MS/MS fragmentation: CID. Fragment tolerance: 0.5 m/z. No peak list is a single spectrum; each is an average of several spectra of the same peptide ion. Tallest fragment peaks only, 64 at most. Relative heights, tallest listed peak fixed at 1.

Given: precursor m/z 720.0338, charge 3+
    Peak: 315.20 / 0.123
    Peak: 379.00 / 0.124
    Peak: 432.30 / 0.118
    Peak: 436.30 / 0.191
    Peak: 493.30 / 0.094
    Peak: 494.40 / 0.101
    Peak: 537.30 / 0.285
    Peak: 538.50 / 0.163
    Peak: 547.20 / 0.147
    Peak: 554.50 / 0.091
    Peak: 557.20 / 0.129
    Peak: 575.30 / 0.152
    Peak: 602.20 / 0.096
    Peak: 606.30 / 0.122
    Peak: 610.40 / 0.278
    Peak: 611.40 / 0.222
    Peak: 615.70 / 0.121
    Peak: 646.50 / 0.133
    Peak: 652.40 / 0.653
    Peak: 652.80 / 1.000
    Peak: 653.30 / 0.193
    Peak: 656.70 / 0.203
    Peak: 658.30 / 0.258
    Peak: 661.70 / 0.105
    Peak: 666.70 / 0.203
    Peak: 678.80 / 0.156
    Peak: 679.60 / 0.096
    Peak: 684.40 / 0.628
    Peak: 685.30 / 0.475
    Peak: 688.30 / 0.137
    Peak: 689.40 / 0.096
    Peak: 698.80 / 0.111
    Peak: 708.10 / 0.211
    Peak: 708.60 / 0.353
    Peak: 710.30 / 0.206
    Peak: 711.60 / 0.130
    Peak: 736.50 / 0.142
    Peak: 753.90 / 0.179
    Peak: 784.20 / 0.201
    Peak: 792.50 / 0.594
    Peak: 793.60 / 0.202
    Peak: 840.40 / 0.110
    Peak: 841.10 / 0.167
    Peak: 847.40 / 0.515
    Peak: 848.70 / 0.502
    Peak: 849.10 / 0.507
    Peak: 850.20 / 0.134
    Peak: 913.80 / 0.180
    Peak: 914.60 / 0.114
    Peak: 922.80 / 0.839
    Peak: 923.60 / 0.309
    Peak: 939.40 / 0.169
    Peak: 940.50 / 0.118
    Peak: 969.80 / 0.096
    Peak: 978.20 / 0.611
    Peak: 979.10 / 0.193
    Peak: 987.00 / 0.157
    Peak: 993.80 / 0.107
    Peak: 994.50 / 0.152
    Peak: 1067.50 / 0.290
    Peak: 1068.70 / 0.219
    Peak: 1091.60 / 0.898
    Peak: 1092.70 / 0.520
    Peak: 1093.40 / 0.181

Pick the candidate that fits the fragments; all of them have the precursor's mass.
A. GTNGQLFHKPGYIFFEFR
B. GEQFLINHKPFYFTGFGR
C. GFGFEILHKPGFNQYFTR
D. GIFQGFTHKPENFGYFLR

Choose B, GEQFLINHKPFYFTGFGR. Matched b and y fragment ions: 2 for A, 19 for B, 2 for C and 3 for D.

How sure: 99%
Fragment annotation: 315.20 [b3], 436.30 [y4], 537.30 [y5], 575.30 [b5], 610.40 [y10^2], 678.80 [y11^2], 684.40 [y6], 688.30 [b6], 792.50 [y13^2], 847.40 [y7], 849.10 [y14^2], 922.80 [y15^2], 939.40 [b8], 940.50 [b8 iso1], 987.00 [y16^2], 994.50 [y8], 1067.50 [b9], 1068.70 [b9 iso1], 1091.60 [y9], 1092.70 [y9 iso1]